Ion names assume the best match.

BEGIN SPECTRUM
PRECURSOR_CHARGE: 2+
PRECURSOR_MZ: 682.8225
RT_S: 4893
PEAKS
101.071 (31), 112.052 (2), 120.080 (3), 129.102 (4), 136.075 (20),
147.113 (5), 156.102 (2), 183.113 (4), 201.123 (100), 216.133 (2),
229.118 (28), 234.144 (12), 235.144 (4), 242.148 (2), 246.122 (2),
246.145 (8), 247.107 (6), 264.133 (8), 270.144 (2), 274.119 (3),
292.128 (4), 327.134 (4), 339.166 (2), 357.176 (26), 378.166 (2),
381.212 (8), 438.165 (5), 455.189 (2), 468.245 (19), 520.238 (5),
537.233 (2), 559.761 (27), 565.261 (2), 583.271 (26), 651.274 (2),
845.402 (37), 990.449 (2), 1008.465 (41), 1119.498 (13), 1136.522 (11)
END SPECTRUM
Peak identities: 147.113 -> y1 +K, 234.144 -> y2 +S, 381.212 -> y3 +F, 468.245 -> y4 +S, 583.271 -> y5 +D, 845.402 -> y7 +YV, 1008.465 -> y8 +Y, 1136.522 -> y9 +Q, 229.118 -> b2 +DI, 357.176 -> b3 +Q, 520.238 -> b4 +Y, 129.102 -> y1-H2O, 216.133 -> y2-H2O, 565.261 -> y5-H2O, 990.449 -> y8-H2O, 1119.498 -> y9-NH3, 559.761 -> y9-H2O²⁺, 339.166 -> b3-H2O, 201.123 -> a2, 242.148 -> int(IQ), 264.133 -> int(QY-CO), 292.128 -> int(QY), 327.134 -> int(YY), 378.166 -> int(YVD), 455.189 -> int(QYY), 101.071 -> Imm-Q, 120.080 -> Imm-F, 136.075 -> Imm-Y
Peptide: DIQYYVDSFSK - 99%
PTMs: none
Formula: C63H89N13O21
Precursor error: +0.6 ppm
Matched intensity: 91%
Cleavages seen: 8 of 10
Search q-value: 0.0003
Protein match: soluble epoxide hydrolase (AXG93_146s1290, A0A176W9H0)
Residues: 303-313

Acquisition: The biological material was derived from Marchantia polymorpha. Conditions of this sample: run type: fraction series; material: thallus with rhizoids; pooled conditions: Tak-1, Tak-2, Mpfer-1, Mpmri-1; extract: strong cation exchange fractionation; fraction: SCX fraction 5. The protease used was trypsin. MS instrument: Q Exactive Plus | fragmentation: HCD.